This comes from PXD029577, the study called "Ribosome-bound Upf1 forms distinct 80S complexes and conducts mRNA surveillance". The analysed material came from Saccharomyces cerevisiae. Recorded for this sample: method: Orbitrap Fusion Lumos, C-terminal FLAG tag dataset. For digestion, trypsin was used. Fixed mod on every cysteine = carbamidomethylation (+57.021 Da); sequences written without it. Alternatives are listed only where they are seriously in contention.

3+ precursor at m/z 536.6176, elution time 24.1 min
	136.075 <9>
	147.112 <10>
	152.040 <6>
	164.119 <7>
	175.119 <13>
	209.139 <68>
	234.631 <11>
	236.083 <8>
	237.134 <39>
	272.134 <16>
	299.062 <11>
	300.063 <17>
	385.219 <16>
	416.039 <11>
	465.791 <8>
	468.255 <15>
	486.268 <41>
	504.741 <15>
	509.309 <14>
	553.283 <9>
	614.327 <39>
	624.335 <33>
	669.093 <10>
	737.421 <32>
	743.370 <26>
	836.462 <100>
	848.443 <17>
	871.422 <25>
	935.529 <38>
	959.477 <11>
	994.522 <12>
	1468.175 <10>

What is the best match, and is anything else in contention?
RDITQEQIDSFKK
Estimated probability: 99%

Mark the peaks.
147.112 -> y1; 234.631 -> b4-H2O++; 272.134 -> b2; 385.219 -> b3; 468.255 -> b4-H2O; 486.268 -> b4; 509.309 -> y4; 553.283 -> y9-NH3++; 614.327 -> b5; 624.335 -> y5; 737.421 -> y6; 743.370 -> b6; 871.422 -> b7; 994.522 -> y8

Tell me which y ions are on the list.
y1, y4, y5, y6 and y8.

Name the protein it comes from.
Mevalonate kinase (ERG12, P07277), residues 364 to 376.